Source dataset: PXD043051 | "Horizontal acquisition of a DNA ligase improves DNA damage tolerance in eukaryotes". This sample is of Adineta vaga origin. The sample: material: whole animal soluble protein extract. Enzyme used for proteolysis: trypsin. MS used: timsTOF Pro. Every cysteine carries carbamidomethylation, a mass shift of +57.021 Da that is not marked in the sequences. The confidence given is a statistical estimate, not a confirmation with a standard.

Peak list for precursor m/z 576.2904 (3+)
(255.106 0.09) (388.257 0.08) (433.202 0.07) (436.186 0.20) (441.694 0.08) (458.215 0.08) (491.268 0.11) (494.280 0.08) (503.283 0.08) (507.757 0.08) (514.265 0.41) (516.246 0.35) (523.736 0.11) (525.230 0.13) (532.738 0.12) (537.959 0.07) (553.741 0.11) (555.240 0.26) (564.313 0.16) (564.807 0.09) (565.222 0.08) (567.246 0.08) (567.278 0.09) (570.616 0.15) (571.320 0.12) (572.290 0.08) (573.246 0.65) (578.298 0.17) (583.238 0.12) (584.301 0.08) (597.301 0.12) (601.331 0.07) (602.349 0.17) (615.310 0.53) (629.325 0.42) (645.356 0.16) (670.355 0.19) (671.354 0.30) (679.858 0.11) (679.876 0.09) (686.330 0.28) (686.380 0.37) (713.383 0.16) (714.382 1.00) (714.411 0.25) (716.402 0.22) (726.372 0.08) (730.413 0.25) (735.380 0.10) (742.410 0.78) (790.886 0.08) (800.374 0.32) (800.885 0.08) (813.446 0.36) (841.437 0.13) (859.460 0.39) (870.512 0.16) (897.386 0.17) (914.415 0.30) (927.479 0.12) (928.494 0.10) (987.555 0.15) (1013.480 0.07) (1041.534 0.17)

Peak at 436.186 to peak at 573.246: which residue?
The gap amounts to 137.060; the matching residue is histidine (H) at residue mass 137.059.

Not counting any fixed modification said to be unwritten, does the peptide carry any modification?
Modifications to report: none.

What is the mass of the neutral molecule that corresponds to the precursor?
Result 1725.849 Da; calc: (m/z − 1.00728) × 3.

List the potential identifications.
1. DRIETVVNNLHCEK (confident)

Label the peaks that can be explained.
714.382 -> b6, 573.246 -> y4, 615.310 -> b5, 514.265 -> b4, 686.380 -> a6, 813.446 -> b7, 800.374 -> y6, 914.415 -> y7, 686.330 -> y5, 555.240 -> y4-H2O, 436.186 -> y3, 897.386 -> y7-NH3, 1041.534 -> b9, 570.616 -> p-NH3+++, 597.301 -> b5-H2O, 255.106 -> b2-NH3, 790.886 -> b13++, 1013.480 -> y8

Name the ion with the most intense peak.
m/z 714.382 represents b6, namely the first 6 residues (DRIETV), charge 1+.